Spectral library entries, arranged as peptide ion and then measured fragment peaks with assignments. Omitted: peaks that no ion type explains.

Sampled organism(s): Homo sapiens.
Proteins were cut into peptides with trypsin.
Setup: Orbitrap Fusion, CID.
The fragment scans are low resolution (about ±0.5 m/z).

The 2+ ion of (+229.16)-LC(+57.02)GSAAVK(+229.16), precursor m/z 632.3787
315.32, 29 (a1)
343.26, 54 (b1)
376.33, 95 (y1)
377.29, 12 (y1 iso1)
475.39, 55 (y2)
503.32, 43 (b2)
546.45, 43 (y3)
560.32, 35 (b3)
623.25, 95 (precursor-H2O++)
647.31, 22 (b4)
704.43, 17 (y5)
718.40, 32 (b5)
719.53, 16 (b5 iso1)
761.50, 51 (y6)
762.49, 18 (y6 iso1)
789.44, 56 (b6)
790.43, 21 (b6 iso1)
888.55, 65 (b7)
889.55, 24 (b7 iso1)
921.57, 100 (y7)
922.55, 42 (y7 iso1)
Chance of being right: 99%

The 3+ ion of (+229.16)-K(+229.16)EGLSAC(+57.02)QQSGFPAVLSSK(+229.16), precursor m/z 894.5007
463.38, 4 (y2)
550.36, 12 (y3)
663.36, 19 (y4)
664.52, 6 (y4 iso1)
730.71, 23 (b9++ or y12-H2O++)
762.41, 10 (y5)
774.43, 13 (b10++)
803.11, 21 (b11++)
867.48, 5 (b12-H2O++)
876.62, 100 (b12++)
930.60, 59 (y7)
931.63, 33 (y7 iso1)
1010.16, 22 (b15++)
1066.77, 11 (b16++)
1110.11, 9 (b17++)
1134.62, 6 (y9)
1135.60, 5 (y9 iso1)
1221.78, 12 (y10)
1751.92, 9 (b12)
Chance of being right: 99%

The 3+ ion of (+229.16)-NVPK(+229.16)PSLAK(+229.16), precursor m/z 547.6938
344.20, 22 (b1)
376.33, 11 (y1)
415.28, 21 (a2)
443.28, 38 (b2)
447.25, 10 (y2)
449.49, 50 (b4++)
512.28, 9 (a3)
541.36, 20 (b6++)
560.28, 12 (y3)
598.01, 12 (b7++)
599.97, 100 (y7++)
633.56, 10 (b8++)
647.42, 9 (y4)
649.70, 25 (y8++)
Chance of being right: 99%

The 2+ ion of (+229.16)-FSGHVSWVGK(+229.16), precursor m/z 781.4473
376.29, 18 (y1)
377.28, 22 (b1)
433.34, 91 (y2)
464.26, 18 (b2)
521.33, 30 (b3)
532.32, 36 (y3)
658.40, 68 (b4)
718.43, 46 (y4)
729.43, 22 (a5)
757.39, 81 (b5)
758.50, 14 (b5 iso1)
772.50, 92 (precursor-H2O++)
805.55, 100 (y5)
806.64, 31 (y5 iso1)
844.59, 28 (b6)
904.62, 49 (y6)
1012.49, 22 (b7-H2O)
1030.49, 21 (b7)
1041.59, 16 (y7)
1129.68, 32 (b8)
1185.59, 45 (y9)
Chance of being right: 99%